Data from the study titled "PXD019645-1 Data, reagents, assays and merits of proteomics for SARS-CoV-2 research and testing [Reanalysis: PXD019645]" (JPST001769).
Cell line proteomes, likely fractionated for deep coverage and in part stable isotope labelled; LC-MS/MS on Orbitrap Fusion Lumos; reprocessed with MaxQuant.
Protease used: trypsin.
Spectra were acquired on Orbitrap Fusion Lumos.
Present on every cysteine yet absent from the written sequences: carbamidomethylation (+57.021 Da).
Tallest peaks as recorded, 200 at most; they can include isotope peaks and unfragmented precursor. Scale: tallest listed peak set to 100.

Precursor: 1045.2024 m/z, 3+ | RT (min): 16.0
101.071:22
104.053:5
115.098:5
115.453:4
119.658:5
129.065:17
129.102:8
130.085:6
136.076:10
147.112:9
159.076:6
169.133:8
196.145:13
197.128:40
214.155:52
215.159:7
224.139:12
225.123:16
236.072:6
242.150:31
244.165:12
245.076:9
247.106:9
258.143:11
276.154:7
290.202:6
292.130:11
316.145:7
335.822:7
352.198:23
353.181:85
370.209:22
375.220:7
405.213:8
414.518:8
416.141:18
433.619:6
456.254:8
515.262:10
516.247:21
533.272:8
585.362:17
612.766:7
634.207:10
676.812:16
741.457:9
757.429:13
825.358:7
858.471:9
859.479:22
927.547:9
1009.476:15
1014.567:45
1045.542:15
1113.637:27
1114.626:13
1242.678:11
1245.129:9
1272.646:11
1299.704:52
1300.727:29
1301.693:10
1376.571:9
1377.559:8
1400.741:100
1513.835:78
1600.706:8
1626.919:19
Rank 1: QIQYLDSMNGEDLLLTGEVSWRPLVEK
P(correct): 99%
Chemical formula: C139H221N35O45S; Precursor error: +1.7 ppm; Intensity explained: 70%; Bond coverage: 16 of 26; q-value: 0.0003
Assignments: 147.112 [y1 +K]; 276.154 [y2 +E]; 375.220 [y3 +V]; 585.362 [y5 +PL]; 741.457 [y6 +R]; 927.547 [y7 +W]; 1014.567 [y8 +S]; 1113.637 [y9 +V]; 1242.678 [y10 +E]; 1299.704 [y11 +G]; 1400.741 [y12 +T]; 1513.835 [y13 +L]; 757.429 [y13++]; 1626.919 [y14 +L]; 242.150 [b2 +QI]; 370.209 [b3 +Q]; 533.272 [b4 +Y]; 129.102 [y1-H2O]; 130.085 [y1-NH3]; 258.143 [y2-H2O]; 224.139 [b2-H2O]; 225.123 [b2-NH3]; 352.198 [b3-H2O]; 353.181 [b3-NH3]; 515.262 [b4-H2O]; 516.247 [b4-NH3]; 1376.571 [b12-H2O]; 101.071 [a1]; 214.155 [a2]; 159.076 [internal-TG]; 245.076 [internal-ED]; 292.130 [internal-QY]; 405.213 [internal-IQY]; 416.141 [internal-NGED]; 104.053 [imm. M]; 136.076 [imm. Y]; 215.159 [a2 isotope]